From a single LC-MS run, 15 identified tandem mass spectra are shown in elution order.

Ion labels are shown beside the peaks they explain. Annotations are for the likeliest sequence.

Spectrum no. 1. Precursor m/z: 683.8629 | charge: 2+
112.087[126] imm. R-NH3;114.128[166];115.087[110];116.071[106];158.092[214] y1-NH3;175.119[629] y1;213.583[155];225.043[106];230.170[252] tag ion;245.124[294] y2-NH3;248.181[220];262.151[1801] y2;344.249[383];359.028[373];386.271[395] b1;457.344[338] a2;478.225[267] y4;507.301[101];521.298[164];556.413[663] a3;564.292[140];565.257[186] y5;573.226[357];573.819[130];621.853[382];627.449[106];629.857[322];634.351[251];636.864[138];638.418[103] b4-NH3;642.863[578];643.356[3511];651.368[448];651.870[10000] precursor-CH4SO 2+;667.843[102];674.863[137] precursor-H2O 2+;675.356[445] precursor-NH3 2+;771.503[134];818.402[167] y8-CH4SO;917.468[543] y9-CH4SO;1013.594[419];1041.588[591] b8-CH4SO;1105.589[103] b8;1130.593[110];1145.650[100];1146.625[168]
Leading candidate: (tmt)-RVVAM(ox)SSESR, very strong, 99%
Chemical formula: C52[13C]4H100N17[15N]O19S; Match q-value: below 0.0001; From protein: Starch-binding domain-containing protein 1 (STBD1, A0A9L0RI06)

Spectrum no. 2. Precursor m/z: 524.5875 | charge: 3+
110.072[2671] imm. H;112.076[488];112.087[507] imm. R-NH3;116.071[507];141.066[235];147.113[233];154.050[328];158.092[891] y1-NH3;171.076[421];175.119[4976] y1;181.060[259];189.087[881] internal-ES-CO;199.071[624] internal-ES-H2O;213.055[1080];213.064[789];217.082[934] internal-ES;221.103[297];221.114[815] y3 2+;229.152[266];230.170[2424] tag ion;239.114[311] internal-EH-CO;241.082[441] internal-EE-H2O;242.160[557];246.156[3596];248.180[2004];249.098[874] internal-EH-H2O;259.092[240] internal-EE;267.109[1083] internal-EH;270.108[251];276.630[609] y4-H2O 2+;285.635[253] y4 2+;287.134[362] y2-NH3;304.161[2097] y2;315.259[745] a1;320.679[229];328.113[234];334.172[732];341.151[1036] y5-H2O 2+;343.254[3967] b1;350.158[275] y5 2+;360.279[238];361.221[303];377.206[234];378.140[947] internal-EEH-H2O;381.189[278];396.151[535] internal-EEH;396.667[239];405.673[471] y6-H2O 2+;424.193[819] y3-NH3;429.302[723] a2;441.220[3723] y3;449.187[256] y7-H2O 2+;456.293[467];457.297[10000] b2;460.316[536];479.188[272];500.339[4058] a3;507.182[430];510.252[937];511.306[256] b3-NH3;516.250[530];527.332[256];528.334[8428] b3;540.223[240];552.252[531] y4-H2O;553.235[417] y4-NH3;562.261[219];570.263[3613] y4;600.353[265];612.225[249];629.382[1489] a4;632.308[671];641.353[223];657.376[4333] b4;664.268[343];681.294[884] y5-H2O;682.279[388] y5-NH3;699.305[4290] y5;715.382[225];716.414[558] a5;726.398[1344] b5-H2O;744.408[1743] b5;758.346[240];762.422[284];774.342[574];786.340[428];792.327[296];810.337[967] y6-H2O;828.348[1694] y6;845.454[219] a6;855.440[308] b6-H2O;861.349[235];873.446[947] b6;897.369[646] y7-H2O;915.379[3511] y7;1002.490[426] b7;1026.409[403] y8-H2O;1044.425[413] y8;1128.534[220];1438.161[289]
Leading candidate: (tmt)-LNAESEEEHER, very strong, 99%
Chemical formula: C61[13C]4H103N18[15N]O26; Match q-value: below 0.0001; From protein: Myomesin 2 (MYOM2, F7AS17)

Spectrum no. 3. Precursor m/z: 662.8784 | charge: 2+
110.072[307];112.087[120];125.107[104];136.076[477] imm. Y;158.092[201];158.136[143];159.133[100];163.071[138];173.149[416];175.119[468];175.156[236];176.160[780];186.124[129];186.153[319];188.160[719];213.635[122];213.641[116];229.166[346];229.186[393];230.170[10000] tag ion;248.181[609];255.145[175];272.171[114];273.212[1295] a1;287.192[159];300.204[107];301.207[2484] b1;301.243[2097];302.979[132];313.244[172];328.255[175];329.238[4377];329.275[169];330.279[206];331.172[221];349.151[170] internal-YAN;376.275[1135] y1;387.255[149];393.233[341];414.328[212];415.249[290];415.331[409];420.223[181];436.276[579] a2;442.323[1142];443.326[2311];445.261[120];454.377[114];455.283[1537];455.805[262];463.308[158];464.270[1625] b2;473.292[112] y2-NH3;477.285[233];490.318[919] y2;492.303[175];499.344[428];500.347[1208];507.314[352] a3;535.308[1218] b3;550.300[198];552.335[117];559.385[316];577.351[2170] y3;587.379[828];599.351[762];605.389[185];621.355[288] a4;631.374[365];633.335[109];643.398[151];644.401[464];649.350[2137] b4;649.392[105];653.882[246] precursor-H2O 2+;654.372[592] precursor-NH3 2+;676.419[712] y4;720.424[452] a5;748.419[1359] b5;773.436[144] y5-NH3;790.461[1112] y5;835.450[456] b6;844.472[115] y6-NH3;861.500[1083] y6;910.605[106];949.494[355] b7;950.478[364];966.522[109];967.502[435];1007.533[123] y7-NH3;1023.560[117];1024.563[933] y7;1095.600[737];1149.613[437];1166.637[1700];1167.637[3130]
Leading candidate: (tmt)-AYANVSNK(tmt), very strong, 99%
Chemical formula: C53[13C]8H99N13[15N]2O17; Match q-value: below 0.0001; From protein: Titin (TTN, A0A5F5PKC5)

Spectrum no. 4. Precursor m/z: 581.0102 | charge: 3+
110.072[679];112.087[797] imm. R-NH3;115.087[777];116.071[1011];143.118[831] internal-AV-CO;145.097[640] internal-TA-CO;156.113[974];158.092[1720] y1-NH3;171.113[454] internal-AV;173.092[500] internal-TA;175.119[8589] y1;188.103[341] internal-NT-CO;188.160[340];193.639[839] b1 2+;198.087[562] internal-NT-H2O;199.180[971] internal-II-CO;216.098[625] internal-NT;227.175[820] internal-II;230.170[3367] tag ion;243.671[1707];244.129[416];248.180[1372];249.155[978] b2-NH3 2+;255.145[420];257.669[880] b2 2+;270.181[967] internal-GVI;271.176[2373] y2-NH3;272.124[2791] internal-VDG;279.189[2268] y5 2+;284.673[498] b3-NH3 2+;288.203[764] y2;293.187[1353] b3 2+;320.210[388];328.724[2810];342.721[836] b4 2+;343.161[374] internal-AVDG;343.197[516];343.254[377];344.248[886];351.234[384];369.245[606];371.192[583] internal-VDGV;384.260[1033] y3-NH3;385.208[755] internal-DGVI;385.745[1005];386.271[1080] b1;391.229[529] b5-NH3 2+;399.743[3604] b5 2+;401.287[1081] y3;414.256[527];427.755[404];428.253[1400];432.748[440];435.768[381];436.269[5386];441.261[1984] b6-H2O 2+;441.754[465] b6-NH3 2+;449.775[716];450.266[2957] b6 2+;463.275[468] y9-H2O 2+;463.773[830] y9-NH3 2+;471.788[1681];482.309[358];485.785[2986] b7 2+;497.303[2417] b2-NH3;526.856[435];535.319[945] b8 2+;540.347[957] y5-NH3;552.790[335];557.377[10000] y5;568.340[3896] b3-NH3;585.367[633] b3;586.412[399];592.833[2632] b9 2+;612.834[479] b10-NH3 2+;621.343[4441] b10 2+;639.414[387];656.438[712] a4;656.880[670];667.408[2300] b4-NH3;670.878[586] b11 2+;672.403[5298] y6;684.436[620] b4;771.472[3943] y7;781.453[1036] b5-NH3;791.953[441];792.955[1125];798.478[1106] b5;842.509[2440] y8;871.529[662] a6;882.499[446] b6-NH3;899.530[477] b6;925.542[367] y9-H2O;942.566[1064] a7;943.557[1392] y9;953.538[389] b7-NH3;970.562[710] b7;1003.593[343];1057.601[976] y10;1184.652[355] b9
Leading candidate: (tmt)-RQAVNTAVDGVIIR, very strong, 99%
Chemical formula: C72[13C]4H134N23[15N]O22; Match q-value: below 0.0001; From protein: Inter-alpha-trypsin inhibitor heavy chain H1 (ITIH1, A0A9L0S1S1)

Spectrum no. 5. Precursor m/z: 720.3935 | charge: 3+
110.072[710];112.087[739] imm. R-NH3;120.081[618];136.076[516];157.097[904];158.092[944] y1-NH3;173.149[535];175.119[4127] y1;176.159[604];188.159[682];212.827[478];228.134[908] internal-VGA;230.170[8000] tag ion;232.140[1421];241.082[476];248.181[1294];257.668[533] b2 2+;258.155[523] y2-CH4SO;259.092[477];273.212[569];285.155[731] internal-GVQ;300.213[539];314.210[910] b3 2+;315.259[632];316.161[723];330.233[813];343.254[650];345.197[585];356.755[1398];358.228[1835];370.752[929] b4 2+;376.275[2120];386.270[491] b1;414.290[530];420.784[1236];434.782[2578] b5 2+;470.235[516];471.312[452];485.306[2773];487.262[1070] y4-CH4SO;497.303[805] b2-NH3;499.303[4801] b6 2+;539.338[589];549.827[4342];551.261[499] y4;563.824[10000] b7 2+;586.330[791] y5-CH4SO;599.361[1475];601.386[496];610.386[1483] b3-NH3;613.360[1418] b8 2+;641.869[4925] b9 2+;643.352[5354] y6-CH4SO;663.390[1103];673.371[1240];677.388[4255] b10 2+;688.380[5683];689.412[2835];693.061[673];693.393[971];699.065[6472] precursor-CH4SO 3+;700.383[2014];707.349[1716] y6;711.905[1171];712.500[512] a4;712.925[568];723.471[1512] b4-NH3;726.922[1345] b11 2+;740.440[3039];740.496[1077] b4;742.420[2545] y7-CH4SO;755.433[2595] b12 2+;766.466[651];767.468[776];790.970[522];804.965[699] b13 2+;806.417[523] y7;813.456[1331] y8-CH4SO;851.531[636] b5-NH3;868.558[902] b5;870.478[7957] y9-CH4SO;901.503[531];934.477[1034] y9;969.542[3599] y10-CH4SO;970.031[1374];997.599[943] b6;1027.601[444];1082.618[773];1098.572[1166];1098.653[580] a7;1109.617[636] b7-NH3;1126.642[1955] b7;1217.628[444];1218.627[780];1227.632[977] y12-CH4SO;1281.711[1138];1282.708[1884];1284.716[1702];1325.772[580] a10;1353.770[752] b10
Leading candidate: (tmt)-RQLLQEEVGAVGVQTM(ox)R, very strong, 99%
Chemical formula: C88[13C]4H160N27[15N]O29S; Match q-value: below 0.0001; From protein: Probable D-lactate dehydrogenase, mitochondrial (LDHD, F6QED3)

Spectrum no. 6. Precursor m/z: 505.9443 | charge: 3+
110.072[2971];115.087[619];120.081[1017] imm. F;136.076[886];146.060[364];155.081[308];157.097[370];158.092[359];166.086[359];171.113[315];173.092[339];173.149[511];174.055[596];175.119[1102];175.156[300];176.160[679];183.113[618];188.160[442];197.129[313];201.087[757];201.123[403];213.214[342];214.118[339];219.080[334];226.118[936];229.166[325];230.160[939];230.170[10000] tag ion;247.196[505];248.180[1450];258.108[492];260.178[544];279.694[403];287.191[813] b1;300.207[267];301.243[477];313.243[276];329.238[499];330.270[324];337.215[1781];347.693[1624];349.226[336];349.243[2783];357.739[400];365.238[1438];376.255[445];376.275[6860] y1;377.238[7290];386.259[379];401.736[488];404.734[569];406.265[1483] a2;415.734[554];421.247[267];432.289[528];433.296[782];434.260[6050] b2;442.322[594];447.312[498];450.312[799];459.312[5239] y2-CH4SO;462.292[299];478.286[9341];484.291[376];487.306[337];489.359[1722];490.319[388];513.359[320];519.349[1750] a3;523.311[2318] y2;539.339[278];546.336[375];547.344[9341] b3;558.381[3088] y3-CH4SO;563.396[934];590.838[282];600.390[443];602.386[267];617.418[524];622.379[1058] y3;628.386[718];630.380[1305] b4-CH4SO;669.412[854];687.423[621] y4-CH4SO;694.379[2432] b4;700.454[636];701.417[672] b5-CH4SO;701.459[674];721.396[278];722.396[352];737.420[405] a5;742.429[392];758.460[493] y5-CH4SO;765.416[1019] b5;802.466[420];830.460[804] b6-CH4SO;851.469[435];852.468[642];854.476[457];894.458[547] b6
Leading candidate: (tmt)-GFIM(ox)AEVM(ox)K(tmt), very strong, 99%
Chemical formula: C62[13C]8H116N12[15N]2O18S2; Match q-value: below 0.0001

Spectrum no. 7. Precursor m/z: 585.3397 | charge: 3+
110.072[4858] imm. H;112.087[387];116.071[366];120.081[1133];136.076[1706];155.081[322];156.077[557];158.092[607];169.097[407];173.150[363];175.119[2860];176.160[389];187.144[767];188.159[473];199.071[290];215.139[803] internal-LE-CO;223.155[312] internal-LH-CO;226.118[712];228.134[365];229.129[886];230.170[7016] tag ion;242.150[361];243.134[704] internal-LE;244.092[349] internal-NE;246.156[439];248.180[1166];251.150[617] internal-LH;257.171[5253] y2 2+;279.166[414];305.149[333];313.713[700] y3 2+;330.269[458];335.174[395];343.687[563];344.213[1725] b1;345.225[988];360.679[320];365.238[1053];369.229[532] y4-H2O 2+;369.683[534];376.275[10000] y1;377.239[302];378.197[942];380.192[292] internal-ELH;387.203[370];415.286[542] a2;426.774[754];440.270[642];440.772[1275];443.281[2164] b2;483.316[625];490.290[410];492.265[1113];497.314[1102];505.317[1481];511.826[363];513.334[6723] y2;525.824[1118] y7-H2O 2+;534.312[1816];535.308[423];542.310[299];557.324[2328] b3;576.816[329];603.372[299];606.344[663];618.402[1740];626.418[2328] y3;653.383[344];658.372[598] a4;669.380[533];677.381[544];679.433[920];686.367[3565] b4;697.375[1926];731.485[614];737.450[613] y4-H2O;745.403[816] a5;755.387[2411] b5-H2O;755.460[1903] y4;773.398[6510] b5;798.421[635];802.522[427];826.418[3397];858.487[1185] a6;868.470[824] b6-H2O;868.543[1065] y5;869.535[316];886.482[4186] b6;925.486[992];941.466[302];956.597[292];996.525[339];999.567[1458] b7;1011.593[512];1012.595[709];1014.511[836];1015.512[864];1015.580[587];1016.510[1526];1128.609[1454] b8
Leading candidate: (tmt)-NVNESLLELHK(tmt), very strong, 99%
Chemical formula: C72[13C]8H134N18[15N]2O23; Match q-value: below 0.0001

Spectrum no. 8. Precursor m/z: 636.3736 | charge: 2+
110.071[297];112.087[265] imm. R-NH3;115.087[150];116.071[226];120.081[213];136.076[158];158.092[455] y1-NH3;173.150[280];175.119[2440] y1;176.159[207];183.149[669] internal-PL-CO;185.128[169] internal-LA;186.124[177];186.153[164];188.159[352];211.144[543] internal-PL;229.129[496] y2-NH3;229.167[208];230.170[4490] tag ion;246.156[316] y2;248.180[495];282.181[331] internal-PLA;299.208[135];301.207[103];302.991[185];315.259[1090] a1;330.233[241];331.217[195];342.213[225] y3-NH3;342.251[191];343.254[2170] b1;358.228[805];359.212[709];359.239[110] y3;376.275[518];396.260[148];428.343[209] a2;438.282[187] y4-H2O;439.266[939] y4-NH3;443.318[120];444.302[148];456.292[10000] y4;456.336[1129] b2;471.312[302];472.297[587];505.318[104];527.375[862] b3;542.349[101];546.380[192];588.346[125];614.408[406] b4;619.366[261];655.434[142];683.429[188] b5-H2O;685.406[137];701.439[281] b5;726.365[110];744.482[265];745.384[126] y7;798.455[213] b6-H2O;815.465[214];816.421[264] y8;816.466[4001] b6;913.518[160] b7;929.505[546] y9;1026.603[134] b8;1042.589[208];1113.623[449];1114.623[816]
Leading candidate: (tmt)-LLASSDPLAR, very strong, 99%
Chemical formula: C53[13C]4H99N14[15N]O17; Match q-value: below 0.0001; From protein: Mannose-6-phosphate isomerase (MPI, A0A9L0S621)

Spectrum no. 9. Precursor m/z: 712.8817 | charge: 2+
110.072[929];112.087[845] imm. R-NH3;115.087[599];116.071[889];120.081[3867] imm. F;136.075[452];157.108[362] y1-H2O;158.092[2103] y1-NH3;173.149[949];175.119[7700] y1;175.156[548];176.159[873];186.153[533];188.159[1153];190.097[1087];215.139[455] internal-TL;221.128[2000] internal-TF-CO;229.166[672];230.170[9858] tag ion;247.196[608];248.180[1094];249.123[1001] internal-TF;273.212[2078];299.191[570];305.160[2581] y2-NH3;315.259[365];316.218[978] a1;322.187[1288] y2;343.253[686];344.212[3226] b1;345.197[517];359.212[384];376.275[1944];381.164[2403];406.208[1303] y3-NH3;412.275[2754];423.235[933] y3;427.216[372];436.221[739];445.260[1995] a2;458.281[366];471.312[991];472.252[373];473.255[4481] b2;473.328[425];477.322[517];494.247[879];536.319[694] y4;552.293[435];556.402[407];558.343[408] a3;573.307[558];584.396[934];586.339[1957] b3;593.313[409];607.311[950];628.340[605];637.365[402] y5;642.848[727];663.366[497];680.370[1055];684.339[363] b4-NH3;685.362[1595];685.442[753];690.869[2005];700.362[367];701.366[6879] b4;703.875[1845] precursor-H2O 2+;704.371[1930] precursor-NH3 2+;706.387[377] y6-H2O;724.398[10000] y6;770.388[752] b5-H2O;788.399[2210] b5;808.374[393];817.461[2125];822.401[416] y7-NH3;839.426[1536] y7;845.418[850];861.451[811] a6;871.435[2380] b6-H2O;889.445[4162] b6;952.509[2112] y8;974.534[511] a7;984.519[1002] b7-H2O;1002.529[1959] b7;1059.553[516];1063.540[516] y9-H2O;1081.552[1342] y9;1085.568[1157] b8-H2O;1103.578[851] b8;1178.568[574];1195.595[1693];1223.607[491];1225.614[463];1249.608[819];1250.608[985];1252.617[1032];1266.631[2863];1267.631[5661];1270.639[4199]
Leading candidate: (tmt)-NEIDSTLTFR, very strong, 99%
Chemical formula: C59[13C]4H102N15[15N]O21; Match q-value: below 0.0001; From protein: Succinate dehydrogenase [ubiquinone] iron-sulfur subunit, mitochondrial (SDHB, A0A9L0SBP9)

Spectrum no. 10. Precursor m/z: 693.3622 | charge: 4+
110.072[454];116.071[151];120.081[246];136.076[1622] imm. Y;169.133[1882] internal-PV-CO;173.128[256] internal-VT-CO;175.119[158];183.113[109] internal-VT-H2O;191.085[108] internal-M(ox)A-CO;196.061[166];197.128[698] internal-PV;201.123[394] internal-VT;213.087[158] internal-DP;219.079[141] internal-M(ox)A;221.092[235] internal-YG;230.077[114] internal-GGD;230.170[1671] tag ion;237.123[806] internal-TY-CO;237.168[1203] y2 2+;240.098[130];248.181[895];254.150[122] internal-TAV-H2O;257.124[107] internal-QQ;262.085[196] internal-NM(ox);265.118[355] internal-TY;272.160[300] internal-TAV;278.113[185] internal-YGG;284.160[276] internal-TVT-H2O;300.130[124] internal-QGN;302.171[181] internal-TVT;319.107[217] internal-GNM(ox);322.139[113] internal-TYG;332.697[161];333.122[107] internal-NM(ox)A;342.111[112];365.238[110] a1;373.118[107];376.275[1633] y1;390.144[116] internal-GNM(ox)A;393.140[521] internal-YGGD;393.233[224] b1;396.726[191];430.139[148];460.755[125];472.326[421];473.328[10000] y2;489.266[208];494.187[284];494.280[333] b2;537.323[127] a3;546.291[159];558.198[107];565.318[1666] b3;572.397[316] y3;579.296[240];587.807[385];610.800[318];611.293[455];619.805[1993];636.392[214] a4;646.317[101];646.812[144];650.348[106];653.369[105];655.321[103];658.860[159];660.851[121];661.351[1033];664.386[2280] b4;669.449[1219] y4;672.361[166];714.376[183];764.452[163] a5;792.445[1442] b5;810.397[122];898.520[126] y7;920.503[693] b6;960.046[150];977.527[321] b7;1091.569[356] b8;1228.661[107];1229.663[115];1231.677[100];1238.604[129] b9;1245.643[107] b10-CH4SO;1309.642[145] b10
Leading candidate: (tmt)-YTAVQQGNM(ox)AVTVTYGGDPVPK(tmt), very strong, 99%
Chemical formula: C117[13C]8H198N28[15N]2O38S; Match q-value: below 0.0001; From protein: Filamin C (FLNC, A0A3Q2HZB0)

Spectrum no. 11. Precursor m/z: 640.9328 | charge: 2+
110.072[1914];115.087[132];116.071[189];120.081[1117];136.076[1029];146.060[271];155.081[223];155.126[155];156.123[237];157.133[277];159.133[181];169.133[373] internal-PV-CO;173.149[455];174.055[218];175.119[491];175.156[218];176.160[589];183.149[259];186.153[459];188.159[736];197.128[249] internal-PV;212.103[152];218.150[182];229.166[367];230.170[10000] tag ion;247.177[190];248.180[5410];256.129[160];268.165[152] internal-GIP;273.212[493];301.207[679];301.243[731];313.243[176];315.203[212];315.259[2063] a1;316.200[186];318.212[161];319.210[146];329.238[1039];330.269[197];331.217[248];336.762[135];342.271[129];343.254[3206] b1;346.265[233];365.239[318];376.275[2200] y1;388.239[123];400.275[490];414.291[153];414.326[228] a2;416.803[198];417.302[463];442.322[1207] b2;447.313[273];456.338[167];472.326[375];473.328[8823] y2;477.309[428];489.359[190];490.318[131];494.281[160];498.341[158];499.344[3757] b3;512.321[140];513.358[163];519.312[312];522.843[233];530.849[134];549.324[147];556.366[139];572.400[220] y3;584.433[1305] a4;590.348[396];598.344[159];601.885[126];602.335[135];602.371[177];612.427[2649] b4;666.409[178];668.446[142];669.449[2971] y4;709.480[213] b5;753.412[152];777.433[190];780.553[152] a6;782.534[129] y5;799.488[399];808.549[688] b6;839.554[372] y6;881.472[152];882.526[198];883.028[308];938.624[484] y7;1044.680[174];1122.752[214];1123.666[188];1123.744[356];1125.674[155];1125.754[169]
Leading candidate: (tmt)-IVGIPVPK(tmt), very strong, 99%
Chemical formula: C56[13C]8H111N11[15N]2O13; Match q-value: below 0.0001; From protein: Myopalladin (MYPN, F7CVQ7)

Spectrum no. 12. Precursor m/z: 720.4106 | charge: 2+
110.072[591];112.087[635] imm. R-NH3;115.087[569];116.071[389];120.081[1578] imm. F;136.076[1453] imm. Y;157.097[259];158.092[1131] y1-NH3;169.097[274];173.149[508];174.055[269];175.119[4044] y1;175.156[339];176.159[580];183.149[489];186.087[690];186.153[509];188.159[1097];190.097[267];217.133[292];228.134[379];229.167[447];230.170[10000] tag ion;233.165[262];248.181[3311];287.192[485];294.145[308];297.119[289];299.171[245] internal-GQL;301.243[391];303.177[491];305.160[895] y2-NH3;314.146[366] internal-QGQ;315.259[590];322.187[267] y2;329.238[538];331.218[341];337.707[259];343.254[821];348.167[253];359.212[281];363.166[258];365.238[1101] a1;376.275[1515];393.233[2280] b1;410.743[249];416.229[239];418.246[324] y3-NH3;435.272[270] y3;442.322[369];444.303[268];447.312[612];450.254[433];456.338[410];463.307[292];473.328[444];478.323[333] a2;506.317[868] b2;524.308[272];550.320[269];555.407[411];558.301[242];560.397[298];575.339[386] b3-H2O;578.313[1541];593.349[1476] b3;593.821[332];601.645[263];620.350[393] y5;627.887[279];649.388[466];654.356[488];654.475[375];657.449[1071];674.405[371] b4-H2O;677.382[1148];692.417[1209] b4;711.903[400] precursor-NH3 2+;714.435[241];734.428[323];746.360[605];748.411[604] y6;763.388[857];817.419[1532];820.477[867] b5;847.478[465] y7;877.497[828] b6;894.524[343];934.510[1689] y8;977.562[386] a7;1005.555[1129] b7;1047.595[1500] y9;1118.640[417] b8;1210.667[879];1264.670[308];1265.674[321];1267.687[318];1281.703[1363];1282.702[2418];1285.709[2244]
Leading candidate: (tmt)-YLSVQGQLFR, very strong, 99%
Chemical formula: C64[13C]4H107N16[15N]O17; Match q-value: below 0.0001; From protein: Mitochondrial carrier homolog 1 (MTCH1, F6PJI9)

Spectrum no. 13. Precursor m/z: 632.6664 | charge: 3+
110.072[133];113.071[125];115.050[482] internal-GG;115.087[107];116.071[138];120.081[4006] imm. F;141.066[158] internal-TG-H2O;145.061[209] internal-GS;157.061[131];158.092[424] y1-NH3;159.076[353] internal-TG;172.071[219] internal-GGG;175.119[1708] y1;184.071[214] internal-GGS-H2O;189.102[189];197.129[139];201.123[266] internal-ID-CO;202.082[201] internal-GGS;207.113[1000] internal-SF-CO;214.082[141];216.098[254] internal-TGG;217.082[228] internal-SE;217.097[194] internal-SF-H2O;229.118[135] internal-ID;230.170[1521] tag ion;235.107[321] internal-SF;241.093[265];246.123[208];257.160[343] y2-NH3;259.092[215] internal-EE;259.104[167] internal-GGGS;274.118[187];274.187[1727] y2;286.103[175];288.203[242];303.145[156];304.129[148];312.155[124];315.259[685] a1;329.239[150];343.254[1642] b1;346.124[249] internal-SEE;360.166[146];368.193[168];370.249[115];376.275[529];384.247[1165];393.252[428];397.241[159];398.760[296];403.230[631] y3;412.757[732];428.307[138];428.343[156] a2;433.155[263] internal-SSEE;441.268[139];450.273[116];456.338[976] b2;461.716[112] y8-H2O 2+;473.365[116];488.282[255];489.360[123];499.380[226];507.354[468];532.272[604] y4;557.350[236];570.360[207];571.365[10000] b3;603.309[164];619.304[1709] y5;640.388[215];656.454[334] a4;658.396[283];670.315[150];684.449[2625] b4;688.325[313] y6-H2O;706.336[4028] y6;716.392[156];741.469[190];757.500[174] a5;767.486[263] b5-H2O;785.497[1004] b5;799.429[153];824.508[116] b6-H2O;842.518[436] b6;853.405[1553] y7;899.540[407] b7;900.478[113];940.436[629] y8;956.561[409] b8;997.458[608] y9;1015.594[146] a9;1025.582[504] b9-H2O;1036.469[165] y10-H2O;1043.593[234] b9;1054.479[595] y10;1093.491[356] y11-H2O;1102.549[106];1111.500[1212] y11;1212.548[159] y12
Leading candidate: (tmt)-IIDITGGGSFSSEEVR, very strong, 99%
Chemical formula: C79[13C]4H135N20[15N]O29; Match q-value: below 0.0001; From protein: phosphorylase kinase (PHKG1, A0A9L0QY46)

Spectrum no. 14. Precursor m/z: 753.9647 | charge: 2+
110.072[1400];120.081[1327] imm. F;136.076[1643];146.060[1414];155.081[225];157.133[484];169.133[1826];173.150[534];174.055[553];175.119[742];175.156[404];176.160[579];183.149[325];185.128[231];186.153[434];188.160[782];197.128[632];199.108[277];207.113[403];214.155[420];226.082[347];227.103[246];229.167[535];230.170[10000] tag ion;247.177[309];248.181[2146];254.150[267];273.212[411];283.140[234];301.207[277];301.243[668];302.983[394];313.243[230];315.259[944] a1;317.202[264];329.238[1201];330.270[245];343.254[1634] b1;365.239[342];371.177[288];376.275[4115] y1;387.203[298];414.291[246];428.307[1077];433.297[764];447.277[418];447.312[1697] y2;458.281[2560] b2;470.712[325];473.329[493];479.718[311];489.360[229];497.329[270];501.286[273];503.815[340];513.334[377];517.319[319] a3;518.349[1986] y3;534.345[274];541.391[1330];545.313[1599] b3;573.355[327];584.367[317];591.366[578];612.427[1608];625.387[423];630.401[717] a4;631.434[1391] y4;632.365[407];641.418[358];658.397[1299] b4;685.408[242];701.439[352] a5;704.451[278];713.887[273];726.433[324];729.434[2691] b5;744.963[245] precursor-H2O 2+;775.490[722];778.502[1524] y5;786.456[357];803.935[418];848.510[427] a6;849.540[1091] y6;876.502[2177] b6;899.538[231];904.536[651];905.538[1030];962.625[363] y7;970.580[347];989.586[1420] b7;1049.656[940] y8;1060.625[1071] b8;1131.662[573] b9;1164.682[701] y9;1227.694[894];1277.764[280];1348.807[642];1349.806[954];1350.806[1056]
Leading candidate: (tmt)-LDSLAFLAAK(tmt), very strong, 99%
Chemical formula: C65[13C]8H121N13[15N]2O18; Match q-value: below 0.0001; From protein: Nebulin-related-anchoring protein (NRAP, A0A3Q2HEC4)

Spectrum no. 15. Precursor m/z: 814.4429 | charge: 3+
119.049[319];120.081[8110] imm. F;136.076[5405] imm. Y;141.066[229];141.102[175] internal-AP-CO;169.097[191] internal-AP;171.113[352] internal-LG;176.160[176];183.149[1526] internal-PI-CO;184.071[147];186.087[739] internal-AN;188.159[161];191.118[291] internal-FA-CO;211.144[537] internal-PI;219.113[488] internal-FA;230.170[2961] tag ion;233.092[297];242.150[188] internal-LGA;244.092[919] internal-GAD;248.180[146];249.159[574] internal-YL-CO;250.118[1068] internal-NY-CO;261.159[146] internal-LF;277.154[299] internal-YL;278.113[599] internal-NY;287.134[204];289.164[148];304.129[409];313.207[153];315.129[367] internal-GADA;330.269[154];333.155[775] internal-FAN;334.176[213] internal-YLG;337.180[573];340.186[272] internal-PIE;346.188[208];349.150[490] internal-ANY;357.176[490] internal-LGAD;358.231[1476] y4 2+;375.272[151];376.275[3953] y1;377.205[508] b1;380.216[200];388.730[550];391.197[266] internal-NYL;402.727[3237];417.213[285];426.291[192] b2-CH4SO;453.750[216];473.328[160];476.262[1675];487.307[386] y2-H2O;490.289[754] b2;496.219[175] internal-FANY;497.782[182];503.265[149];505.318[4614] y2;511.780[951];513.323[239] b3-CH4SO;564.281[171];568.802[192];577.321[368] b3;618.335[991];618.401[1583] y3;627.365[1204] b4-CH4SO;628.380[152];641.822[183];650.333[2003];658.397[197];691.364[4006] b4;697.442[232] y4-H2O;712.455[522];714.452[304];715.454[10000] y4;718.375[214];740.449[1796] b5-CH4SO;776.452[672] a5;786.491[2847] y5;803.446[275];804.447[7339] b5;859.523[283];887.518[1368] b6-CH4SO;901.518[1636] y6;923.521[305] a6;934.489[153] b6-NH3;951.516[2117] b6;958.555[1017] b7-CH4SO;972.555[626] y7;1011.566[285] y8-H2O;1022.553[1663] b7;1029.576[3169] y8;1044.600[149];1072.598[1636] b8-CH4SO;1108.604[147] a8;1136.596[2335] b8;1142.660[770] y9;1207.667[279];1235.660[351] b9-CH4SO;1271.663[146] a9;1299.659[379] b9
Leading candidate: (tmt)-M(ox)LSNLFANYLGADAPIEK(tmt), very strong, 99%
Chemical formula: C105[13C]8H179N23[15N]2O32S; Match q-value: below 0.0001; From protein: Myosin-7 (MYH7, Q8MJU9)

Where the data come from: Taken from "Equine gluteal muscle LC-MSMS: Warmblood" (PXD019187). Organism: Equus caballus. Sample details: strain: Warmblood; material: gluteus medius muscle; mixed groups: myofibrillar myopathy and control horses in one TMT10 set; extract: RIPA buffer protein extract, tryptic peptides. The protease here was trypsin. Recorded on Q Exactive HF.